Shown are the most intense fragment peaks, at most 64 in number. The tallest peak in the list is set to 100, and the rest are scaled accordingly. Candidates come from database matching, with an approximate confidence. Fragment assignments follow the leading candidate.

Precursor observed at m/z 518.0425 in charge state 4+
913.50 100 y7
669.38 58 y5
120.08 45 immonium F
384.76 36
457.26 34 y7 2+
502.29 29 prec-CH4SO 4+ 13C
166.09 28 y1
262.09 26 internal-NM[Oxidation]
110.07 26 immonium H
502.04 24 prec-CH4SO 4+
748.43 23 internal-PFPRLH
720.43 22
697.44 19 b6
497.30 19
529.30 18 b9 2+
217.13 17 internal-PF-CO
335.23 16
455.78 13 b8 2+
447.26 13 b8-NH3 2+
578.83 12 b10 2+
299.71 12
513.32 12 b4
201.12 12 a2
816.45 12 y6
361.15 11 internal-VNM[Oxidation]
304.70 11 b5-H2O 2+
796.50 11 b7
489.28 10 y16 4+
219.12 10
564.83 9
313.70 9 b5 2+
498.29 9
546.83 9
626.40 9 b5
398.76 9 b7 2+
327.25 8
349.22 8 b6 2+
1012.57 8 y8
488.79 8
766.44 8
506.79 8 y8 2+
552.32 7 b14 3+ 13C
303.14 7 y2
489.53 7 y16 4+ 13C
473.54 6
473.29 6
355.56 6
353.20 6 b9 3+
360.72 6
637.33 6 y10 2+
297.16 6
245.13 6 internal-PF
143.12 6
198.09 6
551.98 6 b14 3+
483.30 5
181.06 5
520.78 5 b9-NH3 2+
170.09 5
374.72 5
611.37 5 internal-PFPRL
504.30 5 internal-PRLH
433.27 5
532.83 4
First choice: DLRKLAVNM[Oxidation]VPFPRLHF 99%
PTMs: oxidation on M9; Theoretical neutral mass: 2068.1404 Da; Error: +0.2 ppm; Share of listed intensity explained: 74%; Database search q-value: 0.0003; Precursor neutral mass: 2068.141 Da; Residues whose order the peaks leave open: L2-K4, P13-R14

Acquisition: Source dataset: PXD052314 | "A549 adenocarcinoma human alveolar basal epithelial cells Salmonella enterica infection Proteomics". Species listed for the study: Escherichia coli and Homo sapiens. Sample conditions: strain: A549; material: cells. Was there a digestion step? No, the peptides were measured without protease treatment. For these measurements the instrument was Orbitrap Exploris 480 and fragmentation was done by HCD.